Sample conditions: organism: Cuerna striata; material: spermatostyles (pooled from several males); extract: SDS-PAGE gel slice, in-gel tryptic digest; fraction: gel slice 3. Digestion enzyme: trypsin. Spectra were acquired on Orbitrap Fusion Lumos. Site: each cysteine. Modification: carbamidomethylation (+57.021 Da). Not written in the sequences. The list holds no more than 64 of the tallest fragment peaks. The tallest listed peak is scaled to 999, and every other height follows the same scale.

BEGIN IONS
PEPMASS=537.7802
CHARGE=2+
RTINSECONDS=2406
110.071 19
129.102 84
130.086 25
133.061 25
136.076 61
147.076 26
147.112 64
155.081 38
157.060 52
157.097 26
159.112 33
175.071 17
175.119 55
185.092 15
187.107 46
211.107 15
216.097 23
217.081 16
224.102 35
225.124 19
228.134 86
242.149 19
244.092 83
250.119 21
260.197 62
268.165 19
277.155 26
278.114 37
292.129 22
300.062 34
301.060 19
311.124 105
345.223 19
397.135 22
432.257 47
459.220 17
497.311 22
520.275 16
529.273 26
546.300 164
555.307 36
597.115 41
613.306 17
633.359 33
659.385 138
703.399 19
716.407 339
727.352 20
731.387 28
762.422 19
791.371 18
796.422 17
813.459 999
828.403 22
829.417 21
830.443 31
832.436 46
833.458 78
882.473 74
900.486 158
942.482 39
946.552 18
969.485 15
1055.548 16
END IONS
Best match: SSSPGLNSGIR (prob. 99%)
Explained intensity: 63%
Backbone bonds with an ion: 8 of 10
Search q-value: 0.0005
Precursor neutral mass: 1073.546 Da
Residues the ladder does not order: G9-I10
Fragment ions: 147.076 a2, 155.081 int(PG), 157.060 b2-H2O, 157.097 int(SP-CO), 175.071 b2, 175.119 y1, 185.092 int(SP), 228.134 int(LN), 244.092 b3-H2O, 268.165 int(PGL), 345.223 y3, 432.257 y4, 529.273 parent-NH3++, 546.300 y5, 659.385 y6, 716.407 y7, 796.422 y8-NH3, 813.459 y8, 882.473 y9-H2O, 900.486 y9